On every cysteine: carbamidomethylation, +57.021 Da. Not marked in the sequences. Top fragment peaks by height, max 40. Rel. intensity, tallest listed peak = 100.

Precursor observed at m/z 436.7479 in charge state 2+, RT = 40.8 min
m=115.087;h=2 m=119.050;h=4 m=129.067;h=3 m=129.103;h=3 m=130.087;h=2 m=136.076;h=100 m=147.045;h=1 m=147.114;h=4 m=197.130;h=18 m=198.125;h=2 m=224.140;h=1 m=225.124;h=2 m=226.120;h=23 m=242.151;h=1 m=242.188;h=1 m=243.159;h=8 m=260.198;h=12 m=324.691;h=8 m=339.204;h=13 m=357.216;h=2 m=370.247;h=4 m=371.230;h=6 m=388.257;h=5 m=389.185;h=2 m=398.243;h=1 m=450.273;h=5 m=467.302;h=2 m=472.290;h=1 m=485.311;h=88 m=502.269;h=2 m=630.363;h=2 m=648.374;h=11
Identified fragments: 147.11 y1; 260.20 y2; 388.26 y3; 485.31 y4; 243.16 y4++; 648.37 y5; 324.69 y5++; 225.12 b2; 129.10 y1-H2O; 130.09 y1-NH3; 242.19 y2-H2O; 370.25 y3-H2O; 371.23 y3-NH3; 467.30 y4-H2O; 197.13 a2; 198.13 internal-PQ-CO; 226.12 internal-PQ; 242.15 internal-QL; 339.20 internal-PQL; 389.19 internal-YPQ; 502.27 internal-IYPQ; 136.08 imm(Y)
Candidate: [Gln->pyro-Glu]-QIYPQLK
How sure: 99%
Runners-up: nothing close
Modifications: cyclisation to pyroglutamate on the N-terminus; Elemental formula: C42H65N9O11; Explained intensity: 94%; Organism: Homo sapiens; Neutral mass: 871.481 Da

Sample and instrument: Source species: Homo sapiens. Protease: trypsin. Fragmentation type: HCD.